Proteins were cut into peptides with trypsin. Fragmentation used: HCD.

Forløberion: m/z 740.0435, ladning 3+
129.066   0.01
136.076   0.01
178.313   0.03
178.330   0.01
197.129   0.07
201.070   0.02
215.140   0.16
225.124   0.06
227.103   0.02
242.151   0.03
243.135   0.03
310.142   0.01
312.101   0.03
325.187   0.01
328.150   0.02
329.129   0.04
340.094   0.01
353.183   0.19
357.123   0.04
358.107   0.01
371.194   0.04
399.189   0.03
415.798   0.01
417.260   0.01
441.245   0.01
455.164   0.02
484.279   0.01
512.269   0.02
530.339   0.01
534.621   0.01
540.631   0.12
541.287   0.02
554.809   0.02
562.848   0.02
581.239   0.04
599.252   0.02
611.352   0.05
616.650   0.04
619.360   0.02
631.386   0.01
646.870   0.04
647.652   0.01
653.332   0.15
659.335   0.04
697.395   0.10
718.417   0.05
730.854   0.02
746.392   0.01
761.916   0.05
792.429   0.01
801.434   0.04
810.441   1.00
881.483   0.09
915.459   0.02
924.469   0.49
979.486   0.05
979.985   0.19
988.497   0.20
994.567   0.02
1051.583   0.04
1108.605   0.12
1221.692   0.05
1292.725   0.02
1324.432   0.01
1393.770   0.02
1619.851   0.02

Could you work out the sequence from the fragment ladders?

With a charge of 3+, the precursor at m/z 740.0435 amounts to 2217.109 Da as a neutral molecule.

With water plus a proton (19.018) as the starting point, the y ladder from the C-terminus reads:
y 417.260: +398.242 = a gap of unknown composition
y 530.339: +113.079 = L/I
y 631.386: +101.047 = T
y 718.417: +87.031 = S
y 881.483: +163.066 = Y
y 994.567: +113.084 = L/I
y 1051.583: +57.016 = G
y 1108.605: +57.022 = G
y 1221.692: +113.087 = L/I
y 1292.725: +71.033 = A
y 1393.770: +101.045 = T
y 1619.851: +226.081 = possibly E + P (order not shown)
From the last y ion up to MH+: 598.26 = a gap of unknown composition

From a start of one proton (1.007), the b ions read from the N-terminal end:
b2 243.135: +242.128 = possibly E + L/I, or K + N (order not shown)
b3 371.194: +128.059 = Q
b4 599.252: +228.058 = C(+125.05)

These steps get as far as <gap 242.128>QC[Nethylmaleimide]<gap 226.081>TALGGLYSTL<gap 398.242>, leaving the gaps open. Leu and Ile weigh the same, so both are written L.

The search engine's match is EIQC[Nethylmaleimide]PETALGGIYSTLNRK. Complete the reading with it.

The gap of 242.128 is EI, calculated 242.127.
The gap of 226.081 is PE, calculated 226.095.
The gap of 398.242 is NRK, calculated 398.239.
Calculated mass 2217.110 Da; observed 2217.109 Da.

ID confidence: near certain, 99%
Fragment matches: immonium Y 136.076 | a(2) 215.140 | b(2)-18 225.124 | int(PE) 227.103 | int(IQ) 242.151 | b(2) 243.135 | int(PET-18) 310.142 | int(PET) 328.150 | int(QC[Nethylmaleimide]-28) 329.129 | b(3)-18 353.183 | int(QC[Nethylmaleimide]) 357.123 | b(3) 371.194 | int(PETA) 399.189 | y(3) 417.260 | y(7)^2 441.245 | int(PETAL) 512.269 | y(4) 530.339 | y(10)^2 554.809 | b(4)-18 581.239 | b(4) 599.252 | y(11)^2 611.352 | y(16)^3 616.650 | y(5) 631.386 | y(12)^2 646.870 | y(17)^3 659.335 | y(13)^2 697.395 | y(6) 718.417 | y(14)^2 761.916 | y(15)-18^2 801.434 | y(15)^2 810.441 | y(7) 881.483 | y(16)-18^2 915.459 | y(16)^2 924.469 | y(17)-18^2 979.486 | y(17)-17^2 979.985 | y(17)^2 988.497 | y(8) 994.567 | y(9) 1051.583 | y(10) 1108.605 | y(11) 1221.692 | y(12) 1292.725 | y(13) 1393.770 | y(15) 1619.851